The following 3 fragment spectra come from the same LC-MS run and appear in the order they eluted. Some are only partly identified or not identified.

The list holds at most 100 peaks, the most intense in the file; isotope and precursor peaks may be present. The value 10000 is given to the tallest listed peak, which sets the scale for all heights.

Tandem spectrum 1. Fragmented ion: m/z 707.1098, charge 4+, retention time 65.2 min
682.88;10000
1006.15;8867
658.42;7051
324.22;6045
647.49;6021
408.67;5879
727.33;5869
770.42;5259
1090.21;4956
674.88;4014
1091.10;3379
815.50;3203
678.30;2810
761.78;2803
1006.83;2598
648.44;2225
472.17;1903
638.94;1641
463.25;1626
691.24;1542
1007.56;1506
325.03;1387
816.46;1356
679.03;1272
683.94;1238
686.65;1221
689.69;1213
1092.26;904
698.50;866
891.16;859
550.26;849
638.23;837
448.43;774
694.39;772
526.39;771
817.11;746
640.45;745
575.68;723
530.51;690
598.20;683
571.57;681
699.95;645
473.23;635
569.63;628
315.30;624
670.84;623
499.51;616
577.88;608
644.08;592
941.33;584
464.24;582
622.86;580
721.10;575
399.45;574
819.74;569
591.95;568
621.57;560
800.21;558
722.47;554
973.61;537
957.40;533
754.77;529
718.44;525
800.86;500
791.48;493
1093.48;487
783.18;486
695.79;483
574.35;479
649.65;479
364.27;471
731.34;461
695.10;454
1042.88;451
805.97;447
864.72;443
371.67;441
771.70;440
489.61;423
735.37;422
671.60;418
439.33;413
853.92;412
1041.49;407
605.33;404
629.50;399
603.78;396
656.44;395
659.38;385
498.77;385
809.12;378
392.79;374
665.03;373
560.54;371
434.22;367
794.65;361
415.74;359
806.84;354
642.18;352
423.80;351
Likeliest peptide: (tmt)-SDAAPAAS(ph)DSK(tmt)PSSAEPAPSSK(tmt) (confidence 0.55); (tmt)-SDAAPAASDS(ph)K(tmt)PSSAEPAPSSK(tmt) (confidence 0.20); (tmt)-SDAAPAASDSK(tmt)PSS(ph)AEPAPSSK(tmt) (confidence 0.10); (tmt)-SDAAPAASDSK(tmt)PS(ph)SAEPAPSSK(tmt) (confidence 0.10)
What each peak is for the first candidate: 324.22 [y4²⁺]; 463.25 [y2]; 464.24 [y2 isotope]; 550.26 [y3]; 574.35 [b4]; 647.49 [y4]; 648.44 [y4 isotope]; 682.88 [parent-H3PO4⁴⁺]; 718.44 [y5]; 761.78 [b11-H2O²⁺ or b11-NH3²⁺]; 770.42 [b11²⁺]; 815.50 [y6]; 816.46 [y6 isotope]; 1006.15 [b16²⁺]; 1006.83 [y15²⁺]; 1090.21 [b18²⁺]

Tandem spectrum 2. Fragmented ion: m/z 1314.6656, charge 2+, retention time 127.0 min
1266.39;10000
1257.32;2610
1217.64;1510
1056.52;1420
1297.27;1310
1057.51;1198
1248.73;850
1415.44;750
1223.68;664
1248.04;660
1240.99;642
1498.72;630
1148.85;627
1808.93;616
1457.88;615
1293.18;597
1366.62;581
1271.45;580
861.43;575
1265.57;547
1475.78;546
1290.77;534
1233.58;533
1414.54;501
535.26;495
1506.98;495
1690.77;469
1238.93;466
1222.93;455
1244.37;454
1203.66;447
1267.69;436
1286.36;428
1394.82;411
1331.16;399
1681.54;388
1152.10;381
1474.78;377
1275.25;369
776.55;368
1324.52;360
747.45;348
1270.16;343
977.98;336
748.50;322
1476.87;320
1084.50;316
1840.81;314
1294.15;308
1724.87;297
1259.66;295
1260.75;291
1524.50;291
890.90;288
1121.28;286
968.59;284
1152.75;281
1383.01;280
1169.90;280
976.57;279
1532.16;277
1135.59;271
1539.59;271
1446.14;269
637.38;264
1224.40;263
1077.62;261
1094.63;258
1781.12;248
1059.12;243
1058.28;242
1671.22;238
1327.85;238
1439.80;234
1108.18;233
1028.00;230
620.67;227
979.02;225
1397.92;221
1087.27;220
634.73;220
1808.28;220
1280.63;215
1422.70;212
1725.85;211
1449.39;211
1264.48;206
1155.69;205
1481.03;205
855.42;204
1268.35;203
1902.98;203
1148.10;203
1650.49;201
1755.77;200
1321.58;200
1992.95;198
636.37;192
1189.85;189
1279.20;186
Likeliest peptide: (tmt)-SAFTPATATGS(ph)SPSPVLGQGEK(tmt) (confidence 0.55); (tmt)-SAFTPATATGSS(ph)PSPVLGQGEK(tmt) (confidence 0.15); (tmt)-SAFTPATAT(ph)GSSPSPVLGQGEK(tmt) (confidence 0.10); (tmt)-SAFTPATATGSSPS(ph)PVLGQGEK(tmt) (confidence 0.05); something unlisted (confidence 0.15)
What each peak is for the first candidate: 535.26 [b3]; 636.37 [b4]; 747.45 [y5]; 976.57 [b8]; 1056.52 [y8]; 1057.51 [y8 isotope]; 1077.62 [b9]; 1203.66 [b11-H3PO4]; 1223.68 [y10-NH3]; 1290.77 [b12-H3PO4]; 1327.85 [y11]; 1474.78 [b14-H3PO4]; 1840.81 [b18-H3PO4]; 1992.95 [y18]

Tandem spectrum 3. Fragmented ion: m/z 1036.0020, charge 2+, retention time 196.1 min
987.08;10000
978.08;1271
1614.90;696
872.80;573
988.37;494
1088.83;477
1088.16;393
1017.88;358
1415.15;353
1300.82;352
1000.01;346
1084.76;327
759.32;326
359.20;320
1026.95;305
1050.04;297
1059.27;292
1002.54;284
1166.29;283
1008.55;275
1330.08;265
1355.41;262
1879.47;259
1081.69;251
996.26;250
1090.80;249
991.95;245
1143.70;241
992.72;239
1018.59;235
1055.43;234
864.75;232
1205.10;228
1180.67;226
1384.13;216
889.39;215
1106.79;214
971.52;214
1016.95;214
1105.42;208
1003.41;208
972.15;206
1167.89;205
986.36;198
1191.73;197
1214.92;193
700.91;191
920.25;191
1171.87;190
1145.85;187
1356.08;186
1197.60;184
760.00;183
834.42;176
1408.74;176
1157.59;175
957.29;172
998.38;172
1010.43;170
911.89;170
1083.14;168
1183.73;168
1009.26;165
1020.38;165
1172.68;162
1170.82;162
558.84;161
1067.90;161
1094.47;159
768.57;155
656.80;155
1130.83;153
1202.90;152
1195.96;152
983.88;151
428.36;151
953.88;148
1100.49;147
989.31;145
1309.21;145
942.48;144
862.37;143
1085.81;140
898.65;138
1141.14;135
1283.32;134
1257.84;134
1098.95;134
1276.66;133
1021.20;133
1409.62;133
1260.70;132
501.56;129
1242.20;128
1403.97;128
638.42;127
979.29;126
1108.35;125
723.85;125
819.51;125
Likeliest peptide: (tmt)-TGLEELVLSEMNS(ph)PSR (confidence 0.98)
What each peak is: 359.20 [y3]; 759.32 [b5]; 889.39 [y8-H3PO4]; 971.52 [b7]; 987.08 [parent-H3PO4²⁺]; 1002.54 [y9-H3PO4]; 1003.41 [y9-H3PO4 isotope]; 1026.95 [parent-H2O²⁺]; 1084.76 [b8]; 1085.81 [b8 isotope]; 1143.70 [a9]; 1300.82 [b10]; 1614.90 [b13-H3PO4]

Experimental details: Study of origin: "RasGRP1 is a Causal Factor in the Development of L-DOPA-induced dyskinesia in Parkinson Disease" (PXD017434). This one is from Mus musculus. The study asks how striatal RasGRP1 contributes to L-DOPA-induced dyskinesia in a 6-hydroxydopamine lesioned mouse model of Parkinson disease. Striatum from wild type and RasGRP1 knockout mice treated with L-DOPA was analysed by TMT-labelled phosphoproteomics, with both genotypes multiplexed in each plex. Digestion was done with trypsin. The instrument was Orbitrap Fusion, and the fragmentation method was CID. Fragment m/z values are accurate only to about 0.5.